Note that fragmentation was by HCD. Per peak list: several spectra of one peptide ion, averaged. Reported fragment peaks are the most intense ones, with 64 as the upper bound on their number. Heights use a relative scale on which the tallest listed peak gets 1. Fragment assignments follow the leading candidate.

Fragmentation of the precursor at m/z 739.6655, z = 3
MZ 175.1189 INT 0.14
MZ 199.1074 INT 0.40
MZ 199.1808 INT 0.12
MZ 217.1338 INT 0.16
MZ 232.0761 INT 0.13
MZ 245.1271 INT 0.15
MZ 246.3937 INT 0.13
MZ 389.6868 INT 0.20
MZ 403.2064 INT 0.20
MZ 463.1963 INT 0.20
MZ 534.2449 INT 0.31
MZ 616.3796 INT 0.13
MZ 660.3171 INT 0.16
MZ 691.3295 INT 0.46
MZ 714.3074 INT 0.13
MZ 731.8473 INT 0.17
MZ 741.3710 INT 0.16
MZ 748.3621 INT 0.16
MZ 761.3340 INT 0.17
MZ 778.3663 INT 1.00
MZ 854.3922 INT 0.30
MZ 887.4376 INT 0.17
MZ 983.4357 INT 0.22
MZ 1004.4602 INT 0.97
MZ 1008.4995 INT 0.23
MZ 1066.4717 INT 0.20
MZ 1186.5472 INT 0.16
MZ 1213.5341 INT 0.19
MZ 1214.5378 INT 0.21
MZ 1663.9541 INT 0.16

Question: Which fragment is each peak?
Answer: y1+ = 175.12; PF-CO internal = 217.13; PF internal = 245.13; y6++ = 389.69; y3+ = 403.21; y4+ = 534.24; b5+ = 691.33; y6-NH3+ = 761.33; y6+ = 778.37; b6+ = 854.39; b7+ = 983.44; y8+ = 1004.46; b8-H2O+ = 1066.47; b9+ = 1213.53; b9+ iso1 = 1214.54

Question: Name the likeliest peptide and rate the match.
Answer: RYNWAYETEPEPFMNNR
Est. probability: 99%

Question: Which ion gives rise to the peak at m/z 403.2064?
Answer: Identity of m/z 403.2064: y3+ - the last 3 residues (NNR), charge 1+.